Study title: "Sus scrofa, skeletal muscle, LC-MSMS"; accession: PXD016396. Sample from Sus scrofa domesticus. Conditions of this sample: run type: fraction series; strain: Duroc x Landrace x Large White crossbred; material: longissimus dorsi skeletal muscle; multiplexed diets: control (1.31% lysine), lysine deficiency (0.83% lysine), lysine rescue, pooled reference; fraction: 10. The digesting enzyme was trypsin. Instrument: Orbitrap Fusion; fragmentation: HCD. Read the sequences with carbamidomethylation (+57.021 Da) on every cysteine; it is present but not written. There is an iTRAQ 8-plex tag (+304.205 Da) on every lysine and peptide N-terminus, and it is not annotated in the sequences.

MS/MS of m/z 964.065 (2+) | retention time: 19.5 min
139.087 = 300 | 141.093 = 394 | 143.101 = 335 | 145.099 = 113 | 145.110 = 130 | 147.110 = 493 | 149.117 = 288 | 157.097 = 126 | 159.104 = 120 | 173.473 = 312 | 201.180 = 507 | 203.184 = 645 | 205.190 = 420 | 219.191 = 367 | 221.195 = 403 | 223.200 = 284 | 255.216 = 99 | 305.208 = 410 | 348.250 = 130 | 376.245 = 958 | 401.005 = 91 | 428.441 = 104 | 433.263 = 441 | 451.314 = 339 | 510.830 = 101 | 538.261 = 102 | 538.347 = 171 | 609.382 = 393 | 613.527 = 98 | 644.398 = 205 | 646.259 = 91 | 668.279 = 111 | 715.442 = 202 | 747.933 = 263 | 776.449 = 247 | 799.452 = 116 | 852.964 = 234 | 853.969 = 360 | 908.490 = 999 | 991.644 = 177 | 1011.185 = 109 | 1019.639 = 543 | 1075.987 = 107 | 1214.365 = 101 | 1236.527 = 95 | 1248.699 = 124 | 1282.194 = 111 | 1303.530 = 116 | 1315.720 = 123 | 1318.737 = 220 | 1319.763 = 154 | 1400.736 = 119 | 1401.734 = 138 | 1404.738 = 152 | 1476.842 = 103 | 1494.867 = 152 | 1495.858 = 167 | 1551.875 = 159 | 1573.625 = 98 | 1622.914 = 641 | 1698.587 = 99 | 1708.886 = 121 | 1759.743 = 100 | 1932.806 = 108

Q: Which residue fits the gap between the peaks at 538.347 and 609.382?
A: The peaks are 71.035 apart, matching alanine (A) with residue mass 71.037.

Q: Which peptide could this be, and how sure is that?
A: AGPGKPSDASK (confidence 99%)

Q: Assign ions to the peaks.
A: 908.490 -> y6; 376.245 -> b1; 1019.639 -> b5; 433.263 -> b2; 305.208 -> cleaved tag; 609.382 -> y3; 451.314 -> y1; 747.933 -> y9(2+); 776.449 -> y10(2+); 1318.737 -> b8; 644.398 -> internal GPGK; 991.644 -> a5; 538.347 -> y2; 1495.858 -> y9 iso1; 1551.875 -> y10; 1494.867 -> y9; 348.250 -> a1; 1476.842 -> b10

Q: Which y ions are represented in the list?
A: y1, y2, y3, y6, y9 and y10.

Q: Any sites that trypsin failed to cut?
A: None.

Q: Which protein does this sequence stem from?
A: Titin (A0A480SN35), residues 14343 to 14353 (shared; other genes: 19).

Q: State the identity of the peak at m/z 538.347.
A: m/z 538.347 is due to y2, that is, the last 2 residues (SK), charge 1+.